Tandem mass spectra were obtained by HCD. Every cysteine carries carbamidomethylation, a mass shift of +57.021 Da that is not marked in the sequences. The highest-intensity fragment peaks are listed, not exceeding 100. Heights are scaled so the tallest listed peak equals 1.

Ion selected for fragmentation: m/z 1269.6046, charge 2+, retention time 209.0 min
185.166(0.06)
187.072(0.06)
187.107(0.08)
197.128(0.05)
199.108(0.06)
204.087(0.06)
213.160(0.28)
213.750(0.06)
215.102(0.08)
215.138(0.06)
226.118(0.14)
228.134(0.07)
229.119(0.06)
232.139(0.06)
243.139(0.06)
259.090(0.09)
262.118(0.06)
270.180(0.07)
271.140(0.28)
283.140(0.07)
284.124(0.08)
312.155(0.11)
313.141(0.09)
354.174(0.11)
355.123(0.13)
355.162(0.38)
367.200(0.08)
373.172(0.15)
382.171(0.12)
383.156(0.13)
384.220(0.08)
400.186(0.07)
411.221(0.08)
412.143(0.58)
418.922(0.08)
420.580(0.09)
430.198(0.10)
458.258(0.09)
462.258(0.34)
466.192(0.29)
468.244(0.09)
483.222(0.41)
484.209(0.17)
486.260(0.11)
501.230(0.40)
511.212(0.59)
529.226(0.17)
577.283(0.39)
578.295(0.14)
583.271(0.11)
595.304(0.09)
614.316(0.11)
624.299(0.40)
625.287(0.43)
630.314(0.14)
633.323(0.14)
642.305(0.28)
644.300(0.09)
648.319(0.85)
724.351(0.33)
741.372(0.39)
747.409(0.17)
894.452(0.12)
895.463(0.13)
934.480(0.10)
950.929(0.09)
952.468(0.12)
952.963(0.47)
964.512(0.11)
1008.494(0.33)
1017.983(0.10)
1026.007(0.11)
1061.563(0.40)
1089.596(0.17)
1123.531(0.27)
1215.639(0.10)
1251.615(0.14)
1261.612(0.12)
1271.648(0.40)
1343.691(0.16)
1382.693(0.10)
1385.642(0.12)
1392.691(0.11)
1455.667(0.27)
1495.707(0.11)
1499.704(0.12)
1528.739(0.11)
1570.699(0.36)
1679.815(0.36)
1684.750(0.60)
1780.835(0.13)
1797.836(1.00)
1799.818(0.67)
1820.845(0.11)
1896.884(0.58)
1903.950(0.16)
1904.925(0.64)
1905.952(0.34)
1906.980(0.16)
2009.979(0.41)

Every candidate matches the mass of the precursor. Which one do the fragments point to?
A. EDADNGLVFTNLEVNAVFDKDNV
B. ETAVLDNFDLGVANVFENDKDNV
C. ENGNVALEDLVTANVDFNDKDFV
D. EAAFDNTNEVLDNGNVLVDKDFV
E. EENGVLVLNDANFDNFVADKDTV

Result: E, EENGVLVLNDANFDNFVADKDTV.

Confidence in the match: 0.99
Ions assigned: y16 1797.836, y6 648.319, y15 1684.750, b5-18 511.212, y17 1896.884, b4-18 412.143, b6-17 625.287, y18 2009.979, a5 501.230, b6-18 624.299, b7 741.372, y5 577.283, y14 1570.699, y4 462.258, y9 1008.494, b7-17 724.351, int VL 213.160, b6 642.305, int NGV 271.140, y13 1455.667, y10 1123.531, b5 529.226, y6-18 630.314, b3-18 355.123, y8 M+1 895.463, y16-17 1780.835, y8 894.452, a6 614.316, b2 259.090, int LN 228.134, int GVL 270.180, int NF 262.118, int VL-28 185.166, int DA 187.072